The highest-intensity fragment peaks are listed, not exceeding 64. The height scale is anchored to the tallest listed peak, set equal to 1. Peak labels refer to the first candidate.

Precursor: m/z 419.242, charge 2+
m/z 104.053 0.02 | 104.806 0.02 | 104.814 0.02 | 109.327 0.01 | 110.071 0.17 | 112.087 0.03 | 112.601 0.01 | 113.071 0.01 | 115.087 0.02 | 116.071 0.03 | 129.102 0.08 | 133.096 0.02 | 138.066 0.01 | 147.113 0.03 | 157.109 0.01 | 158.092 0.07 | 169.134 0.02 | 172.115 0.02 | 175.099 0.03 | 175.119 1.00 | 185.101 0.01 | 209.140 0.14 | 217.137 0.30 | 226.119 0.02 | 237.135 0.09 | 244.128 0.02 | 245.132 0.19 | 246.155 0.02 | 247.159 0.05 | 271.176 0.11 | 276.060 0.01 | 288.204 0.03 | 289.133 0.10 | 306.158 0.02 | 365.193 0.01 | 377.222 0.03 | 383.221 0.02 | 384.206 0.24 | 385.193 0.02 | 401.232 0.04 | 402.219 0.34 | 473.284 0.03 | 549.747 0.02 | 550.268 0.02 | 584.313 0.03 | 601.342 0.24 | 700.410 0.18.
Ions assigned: 175.12 -> y1, 288.20 -> y2, 473.28 -> y4, 601.34 -> y5, 700.41 -> y6, 237.14 -> b2, 365.19 -> b3, 550.27 -> b5, 157.11 -> y1-H2O, 158.09 -> y1-NH3, 271.18 -> y2-NH3, 584.31 -> y5-NH3, 209.14 -> a2, 110.07 -> imm H, 112.09 -> imm R-NH3
Shortlist:
1. HVQNALR [very likely, 90%]
Modified residues: none | Monoisotopic mass: 836.4617 Da | Bond coverage: 5 of 6 | From protein: O-acetylhomoserine/O-acetylserine sulfhydrylase (Amuc_2013, B2UP52) | Protein's organism: Akkermansia muciniphila | Residues whose order the peaks leave open: N4-A5

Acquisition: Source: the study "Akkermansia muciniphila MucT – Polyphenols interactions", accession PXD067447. Sample source (organism): Akkermansia muciniphila ATCC BAA-835. Experimental condition: strain: MucT (ATCC BAA-835); material: cells; medium: basal medium; treatment: vehicle control; time: 21 h. The protease here was trypsin. Instrument used: Orbitrap Exploris 480. Fragmentation used: HCD.